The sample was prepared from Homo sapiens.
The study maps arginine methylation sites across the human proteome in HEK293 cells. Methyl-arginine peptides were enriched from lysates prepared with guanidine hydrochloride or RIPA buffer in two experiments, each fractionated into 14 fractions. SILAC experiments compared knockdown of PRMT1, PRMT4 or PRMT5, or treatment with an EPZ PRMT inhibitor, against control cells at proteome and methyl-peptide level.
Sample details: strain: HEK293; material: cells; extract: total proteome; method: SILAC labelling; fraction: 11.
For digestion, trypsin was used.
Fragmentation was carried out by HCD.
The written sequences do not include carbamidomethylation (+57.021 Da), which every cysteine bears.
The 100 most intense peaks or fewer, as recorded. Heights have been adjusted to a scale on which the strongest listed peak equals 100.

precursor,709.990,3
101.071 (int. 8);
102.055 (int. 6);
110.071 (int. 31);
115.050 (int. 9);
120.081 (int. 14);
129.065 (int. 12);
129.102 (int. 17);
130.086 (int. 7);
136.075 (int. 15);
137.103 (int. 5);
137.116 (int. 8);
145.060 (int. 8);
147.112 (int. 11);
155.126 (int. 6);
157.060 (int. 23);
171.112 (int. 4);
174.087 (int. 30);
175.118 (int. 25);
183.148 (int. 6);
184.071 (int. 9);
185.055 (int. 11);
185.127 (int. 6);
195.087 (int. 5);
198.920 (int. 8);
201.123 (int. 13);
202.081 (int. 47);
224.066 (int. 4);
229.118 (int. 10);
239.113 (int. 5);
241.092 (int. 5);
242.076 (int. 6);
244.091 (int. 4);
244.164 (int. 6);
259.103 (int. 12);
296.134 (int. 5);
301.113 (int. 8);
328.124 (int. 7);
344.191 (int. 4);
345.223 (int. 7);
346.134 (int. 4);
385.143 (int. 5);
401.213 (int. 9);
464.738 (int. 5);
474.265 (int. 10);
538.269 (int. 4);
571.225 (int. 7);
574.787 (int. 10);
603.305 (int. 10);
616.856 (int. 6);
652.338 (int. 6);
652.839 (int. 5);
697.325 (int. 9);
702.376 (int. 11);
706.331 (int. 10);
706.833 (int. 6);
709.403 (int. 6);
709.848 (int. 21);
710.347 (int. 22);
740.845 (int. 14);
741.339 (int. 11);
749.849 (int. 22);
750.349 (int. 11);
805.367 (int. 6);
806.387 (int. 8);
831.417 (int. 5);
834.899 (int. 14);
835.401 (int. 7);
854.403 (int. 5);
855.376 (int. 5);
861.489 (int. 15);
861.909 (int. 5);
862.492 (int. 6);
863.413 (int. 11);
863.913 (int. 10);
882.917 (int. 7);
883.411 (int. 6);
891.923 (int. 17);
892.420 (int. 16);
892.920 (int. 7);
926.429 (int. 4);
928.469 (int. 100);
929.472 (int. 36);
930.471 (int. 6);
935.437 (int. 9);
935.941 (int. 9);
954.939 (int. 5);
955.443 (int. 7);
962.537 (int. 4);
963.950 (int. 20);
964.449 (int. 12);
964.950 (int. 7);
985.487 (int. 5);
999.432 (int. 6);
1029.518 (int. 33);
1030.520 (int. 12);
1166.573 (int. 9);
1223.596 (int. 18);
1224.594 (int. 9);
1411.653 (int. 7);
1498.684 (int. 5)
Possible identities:
- NSGSGGGLSGMGHTPEVEEAVR | 99%
Formula: C85H138N28O34S
Intensity explained: 71%
Protein match: Granule associated Rac and RHOG effector protein 1 (GARRE1, O15063)
Location: 207-228
Taxon: Homo sapiens
Neutral mass: 2126.948 Da
Labelled peaks: 102.055 -> imm(E) | 110.071 -> imm(H) | 115.050 -> int GG | 145.060 -> int SG | 171.112 -> int GL | 174.087 -> a2+ | 175.118 -> y1+ | 184.071 -> b2-H2O+ | 185.055 -> b2-NH3+ | 195.087 -> int GH | 201.123 -> int LS | 202.081 -> b2+ | 229.118 -> int EV | 239.113 -> int HT | 241.092 -> b3-H2O+ | 242.076 -> b3-NH3+ | 259.103 -> b3+ | 296.134 -> int GHT | 328.124 -> b4-H2O+ | 345.223 -> y3+ | 346.134 -> b4+ | 385.143 -> b5-H2O+ | 464.738 -> y8++ | 474.265 -> y4+ | 574.787 -> y10-H2O++ | 603.305 -> y5+ | 697.325 -> y13-H2O++ | 702.376 -> y6+ | 706.331 -> y13++ | 706.833 -> y13++ isotope | 740.845 -> y14-H2O++ | 749.849 -> y14++ | 750.349 -> y14++ isotope | 806.387 -> y15++ | 831.417 -> y7+ | 834.899 -> y16++ | 835.401 -> y16++ isotope | 854.403 -> y17-H2O++ | 863.413 -> y17++ | 863.913 -> y17++ isotope | 882.917 -> y18-H2O++ | 883.411 -> y18-H2O++ isotope | 891.923 -> y18++ | 892.420 -> y18++ isotope | 892.920 -> y18++ 2nd isotope | 926.429 -> y19-H2O++ | 928.469 -> y8+ | 929.472 -> y8+ isotope | 930.471 -> y8+ 2nd isotope | 935.437 -> y19++ | 935.941 -> y19++ isotope | 954.939 -> y20-H2O++ | 955.443 -> y20-NH3++ | 963.950 -> y20++ | 964.449 -> y20++ isotope | 964.950 -> y20++ 2nd isotope | 1029.518 -> y9+ | 1030.520 -> y9+ isotope | 1166.573 -> y10+ | 1223.596 -> y11+ | 1224.594 -> y11+ isotope | 1411.653 -> y13+ | 1498.684 -> y14+